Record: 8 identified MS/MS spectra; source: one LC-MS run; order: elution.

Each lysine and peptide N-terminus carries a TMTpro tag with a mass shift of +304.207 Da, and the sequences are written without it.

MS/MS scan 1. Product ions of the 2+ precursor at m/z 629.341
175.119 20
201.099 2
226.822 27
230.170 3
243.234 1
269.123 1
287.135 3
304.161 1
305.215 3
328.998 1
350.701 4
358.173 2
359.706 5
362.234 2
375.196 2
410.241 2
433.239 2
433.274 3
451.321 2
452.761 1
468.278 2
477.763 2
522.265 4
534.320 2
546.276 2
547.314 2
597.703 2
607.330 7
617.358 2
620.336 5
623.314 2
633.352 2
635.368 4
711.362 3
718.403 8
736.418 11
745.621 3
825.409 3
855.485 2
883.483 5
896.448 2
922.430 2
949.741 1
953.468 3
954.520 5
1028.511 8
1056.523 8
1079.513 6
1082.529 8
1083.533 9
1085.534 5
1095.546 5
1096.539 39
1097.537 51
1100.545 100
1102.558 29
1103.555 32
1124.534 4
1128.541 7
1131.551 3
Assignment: GATTTFAER
Estimated probability: 0.99
Matched intensity: 19%
Fragment assignments:
y1	175.119
y2	304.161
y3	375.196
y4	522.265
y5	623.314
y7	825.409
y8	896.448
b1	362.234
b2	433.274
b3	534.320
b4	635.368
b5	736.418
b6	883.483
b7	954.520
y2-17	287.135
y3-17	358.173
b4-18	617.358
b5-18	718.403
a6	855.485
p-18^2	620.336
cleaved tag	305.215

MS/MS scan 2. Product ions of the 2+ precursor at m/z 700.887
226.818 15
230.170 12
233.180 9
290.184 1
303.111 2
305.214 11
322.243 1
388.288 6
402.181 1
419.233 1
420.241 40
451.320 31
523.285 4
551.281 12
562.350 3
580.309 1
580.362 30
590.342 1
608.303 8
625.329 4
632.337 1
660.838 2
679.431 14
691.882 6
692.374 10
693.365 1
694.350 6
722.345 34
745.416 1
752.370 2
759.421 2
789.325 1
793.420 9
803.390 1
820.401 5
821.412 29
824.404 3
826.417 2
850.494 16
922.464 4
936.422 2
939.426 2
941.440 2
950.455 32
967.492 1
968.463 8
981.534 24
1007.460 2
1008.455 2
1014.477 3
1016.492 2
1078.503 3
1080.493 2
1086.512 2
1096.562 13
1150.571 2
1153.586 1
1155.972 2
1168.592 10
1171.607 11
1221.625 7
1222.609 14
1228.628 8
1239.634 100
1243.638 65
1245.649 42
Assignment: DMGNVEK
Estimated probability: 0.99
Matched intensity: 47%
Fragment assignments:
y1	451.320
y2	580.362
y3	679.431
y5	850.494
y6	981.534
b1	420.241
b2	551.281
b3	608.303
b4	722.345
b5	821.412
b6	950.455
y2-18	562.350
a2	523.285
a3	580.309
a4	694.350
a5	793.420
a6	922.464
p-18^2	691.882
p-17^2	692.374
MGN internal	303.111
MGNV internal	402.181
cleaved tag	305.214

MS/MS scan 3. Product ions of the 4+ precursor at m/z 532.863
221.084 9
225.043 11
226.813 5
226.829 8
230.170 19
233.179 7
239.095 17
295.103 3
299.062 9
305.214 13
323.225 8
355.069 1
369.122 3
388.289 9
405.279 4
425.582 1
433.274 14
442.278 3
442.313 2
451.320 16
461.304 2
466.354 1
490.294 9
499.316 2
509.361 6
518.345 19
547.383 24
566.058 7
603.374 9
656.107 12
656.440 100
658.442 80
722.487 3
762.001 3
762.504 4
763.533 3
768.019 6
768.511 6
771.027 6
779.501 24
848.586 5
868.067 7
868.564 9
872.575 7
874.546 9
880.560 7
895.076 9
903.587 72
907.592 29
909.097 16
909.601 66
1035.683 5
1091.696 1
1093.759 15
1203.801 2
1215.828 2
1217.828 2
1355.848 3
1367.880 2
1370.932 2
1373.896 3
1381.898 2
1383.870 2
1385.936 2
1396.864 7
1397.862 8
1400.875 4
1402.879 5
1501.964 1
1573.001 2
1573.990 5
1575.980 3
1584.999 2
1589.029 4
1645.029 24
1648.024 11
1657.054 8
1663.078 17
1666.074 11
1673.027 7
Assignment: QGIKPLKK
Estimated probability: 0.99
Matched intensity: 17%
Fragment assignments:
y1	451.320
y2^2	442.313
y4	1093.759
y4^2	547.383
y5^2	763.533
y5^3	509.361
y7^2	848.586
y7^3	566.058
b1	433.274
b2	490.294
b3	603.374
b4	1035.683
b4^2	518.345
a1	405.279
cleaved tag	305.214

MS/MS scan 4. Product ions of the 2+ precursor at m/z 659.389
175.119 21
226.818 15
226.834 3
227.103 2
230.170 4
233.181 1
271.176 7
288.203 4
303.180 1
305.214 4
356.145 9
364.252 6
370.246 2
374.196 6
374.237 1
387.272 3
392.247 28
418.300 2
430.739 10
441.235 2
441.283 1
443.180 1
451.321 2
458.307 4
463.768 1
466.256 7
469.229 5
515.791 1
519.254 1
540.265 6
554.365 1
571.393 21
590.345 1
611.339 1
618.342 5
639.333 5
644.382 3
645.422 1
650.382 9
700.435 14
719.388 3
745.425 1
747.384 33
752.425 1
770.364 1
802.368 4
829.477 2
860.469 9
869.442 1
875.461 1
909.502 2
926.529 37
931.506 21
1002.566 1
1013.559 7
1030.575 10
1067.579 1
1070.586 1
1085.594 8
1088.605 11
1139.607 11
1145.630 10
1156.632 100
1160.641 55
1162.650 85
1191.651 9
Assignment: SPEEIAVLR
Estimated probability: 0.99
Matched intensity: 42%
Fragment assignments:
y1	175.119
y2	288.203
y3	387.272
y4	458.307
y5	571.393
y6	700.435
y7	829.477
y8	926.529
y8^2	463.768
b1	392.247
b3	618.342
b4	747.384
b5	860.469
b6	931.506
b7	1030.575
y2-17	271.176
y3-17	370.246
y4-17	441.283
y5-17	554.365
y8-17	909.502
a1	364.252
a3	590.345
a4	719.388
p-18^2	650.382
PEE internal	356.145
PEEI internal	469.229
PEEIA internal	540.265
PEEIAV internal	639.333
cleaved tag	305.214

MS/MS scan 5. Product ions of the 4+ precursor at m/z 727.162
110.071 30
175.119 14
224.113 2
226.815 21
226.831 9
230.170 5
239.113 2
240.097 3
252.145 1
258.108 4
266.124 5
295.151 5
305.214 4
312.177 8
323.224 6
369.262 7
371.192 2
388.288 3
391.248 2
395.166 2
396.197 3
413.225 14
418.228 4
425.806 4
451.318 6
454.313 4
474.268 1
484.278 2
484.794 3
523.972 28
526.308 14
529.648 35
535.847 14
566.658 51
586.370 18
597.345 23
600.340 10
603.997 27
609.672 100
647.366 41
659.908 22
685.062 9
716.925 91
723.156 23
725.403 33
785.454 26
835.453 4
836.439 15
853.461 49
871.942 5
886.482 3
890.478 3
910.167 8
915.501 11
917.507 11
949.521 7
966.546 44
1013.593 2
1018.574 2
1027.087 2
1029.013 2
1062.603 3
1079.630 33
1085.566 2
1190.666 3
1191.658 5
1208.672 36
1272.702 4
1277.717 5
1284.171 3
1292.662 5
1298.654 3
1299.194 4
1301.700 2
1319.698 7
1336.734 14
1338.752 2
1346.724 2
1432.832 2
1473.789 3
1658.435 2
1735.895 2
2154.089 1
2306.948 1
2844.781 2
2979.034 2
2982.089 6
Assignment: KLGYTFNHQELLQQALTHR
Estimated probability: 0.99
Matched intensity: 76%
Fragment assignments:
y1	175.119
y2	312.177
y3	413.225
y4	526.308
y5	597.345
y6	725.403
y7	853.461
y8	966.546
y9	1079.630
y10	1208.672
y11	1336.734
y12	1473.789
b1^2	369.262
b2^2	425.806
b3^2	454.313
b4^2	535.847
b5^2	586.370
b6^2	659.908
b7	1432.832
b7^2	716.925
b8^2	785.454
b8^3	523.972
b9^3	566.658
b10^3	609.672
b11^3	647.366
b12^2	1027.087
b12^3	685.062
b15^2	1190.666
y2-17	295.151
y3-17	396.197
y7-18	835.453
y7-17	836.439
y7-18^2	418.228
y8-17	949.521
y9-17	1062.603
y11-17	1319.698
b12-17^2	1018.574
TH internal	239.113
QE-18 internal	240.097
QE internal	258.108
HQ internal	266.124
QEL internal	371.192
HQE internal	395.166
QELL internal	484.278
imm. H	110.071
cleaved tag	305.214

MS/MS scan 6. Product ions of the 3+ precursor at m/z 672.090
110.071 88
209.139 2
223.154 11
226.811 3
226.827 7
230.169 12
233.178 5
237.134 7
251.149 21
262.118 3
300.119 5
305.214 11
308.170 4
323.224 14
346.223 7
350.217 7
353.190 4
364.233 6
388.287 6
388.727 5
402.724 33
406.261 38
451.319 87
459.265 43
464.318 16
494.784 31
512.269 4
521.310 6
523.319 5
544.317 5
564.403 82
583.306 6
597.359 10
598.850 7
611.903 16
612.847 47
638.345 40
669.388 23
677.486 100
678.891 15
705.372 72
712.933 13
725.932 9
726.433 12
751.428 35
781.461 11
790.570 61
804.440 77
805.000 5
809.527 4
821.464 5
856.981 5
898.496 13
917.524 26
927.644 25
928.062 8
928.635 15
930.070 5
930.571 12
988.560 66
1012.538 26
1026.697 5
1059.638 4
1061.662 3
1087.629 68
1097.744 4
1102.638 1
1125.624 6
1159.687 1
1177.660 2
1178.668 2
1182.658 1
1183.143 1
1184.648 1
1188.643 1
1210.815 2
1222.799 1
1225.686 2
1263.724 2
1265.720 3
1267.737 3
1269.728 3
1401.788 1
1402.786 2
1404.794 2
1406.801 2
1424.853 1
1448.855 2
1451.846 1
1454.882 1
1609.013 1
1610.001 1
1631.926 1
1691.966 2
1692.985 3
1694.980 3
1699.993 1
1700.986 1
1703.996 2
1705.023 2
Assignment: TPSDVLAVHLLLK
Estimated probability: 0.99
Matched intensity: 65%
Fragment assignments:
y1	451.319
y2	564.403
y3	677.486
y4	790.570
y5^2	464.318
y6	1026.697
y7	1097.744
y8	1210.815
y12^2	805.000
b1	406.261
b4	705.372
b5	804.440
b6	917.524
b7	988.560
b8	1087.629
b9^2	612.847
b10^2	669.388
b11^2	725.932
a8	1059.638
VH-28 internal	209.139
HL-28 internal	223.154
VH internal	237.134
HL internal	251.149
PSD internal	300.119
AVH internal	308.170
VHL internal	350.217
HLL internal	364.233
PSDVL internal	512.269
PSDVLA internal	583.306
imm. H	110.071
cleaved tag	305.214
b11^2 isotope	726.433

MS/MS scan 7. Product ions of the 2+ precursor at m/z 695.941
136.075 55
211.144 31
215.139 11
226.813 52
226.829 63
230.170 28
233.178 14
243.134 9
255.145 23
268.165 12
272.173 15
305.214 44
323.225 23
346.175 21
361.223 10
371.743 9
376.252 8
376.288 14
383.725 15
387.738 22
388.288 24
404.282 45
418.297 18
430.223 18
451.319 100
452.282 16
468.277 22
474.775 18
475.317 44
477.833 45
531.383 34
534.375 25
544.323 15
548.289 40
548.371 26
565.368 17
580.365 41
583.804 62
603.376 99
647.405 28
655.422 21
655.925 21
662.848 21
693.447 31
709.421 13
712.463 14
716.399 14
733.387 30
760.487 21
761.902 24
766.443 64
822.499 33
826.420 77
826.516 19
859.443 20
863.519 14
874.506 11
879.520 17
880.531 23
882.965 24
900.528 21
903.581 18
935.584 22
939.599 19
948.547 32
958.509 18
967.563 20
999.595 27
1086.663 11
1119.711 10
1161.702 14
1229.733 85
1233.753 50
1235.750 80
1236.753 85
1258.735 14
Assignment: FLGSLLIAPR
Estimated probability: 0.90
Matched intensity: 10%
Fragment assignments:
y2	272.173
y8	826.516
y9	939.599
b1	452.282
b2	565.368
b4	709.421
b5	822.499
b6	935.584
b8	1119.711
y2-17	255.145
cleaved tag	305.214

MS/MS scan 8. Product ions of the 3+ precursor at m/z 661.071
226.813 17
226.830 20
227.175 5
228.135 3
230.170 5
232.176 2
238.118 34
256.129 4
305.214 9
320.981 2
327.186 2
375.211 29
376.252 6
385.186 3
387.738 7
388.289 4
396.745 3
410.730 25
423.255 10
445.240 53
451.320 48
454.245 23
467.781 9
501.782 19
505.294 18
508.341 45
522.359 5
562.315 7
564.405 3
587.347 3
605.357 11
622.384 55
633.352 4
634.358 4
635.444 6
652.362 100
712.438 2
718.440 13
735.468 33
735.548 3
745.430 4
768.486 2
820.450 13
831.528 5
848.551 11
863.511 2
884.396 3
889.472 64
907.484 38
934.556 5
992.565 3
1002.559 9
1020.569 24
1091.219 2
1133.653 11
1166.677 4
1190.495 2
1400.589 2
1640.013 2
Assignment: AEFPASLLILNGK
Estimated probability: 0.99
Matched intensity: 66%
Fragment assignments:
y1	451.320
y2	508.341
y3	622.384
y4	735.468
y5	848.551
b1	376.252
b2	505.294
b3	652.362
b5	820.450
b6	907.484
b7	1020.569
b8	1133.653
y3-17	605.357
y4-17	718.440
y5-17	831.528
b3-18	634.358
b6-18	889.472
b7-18	1002.559
LL internal	227.175
LN internal	228.135
PAS-18 internal	238.118
PAS internal	256.129
cleaved tag	305.214

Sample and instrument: The digesting enzyme was trypsin. The instrument used was Orbitrap Fusion Lumos.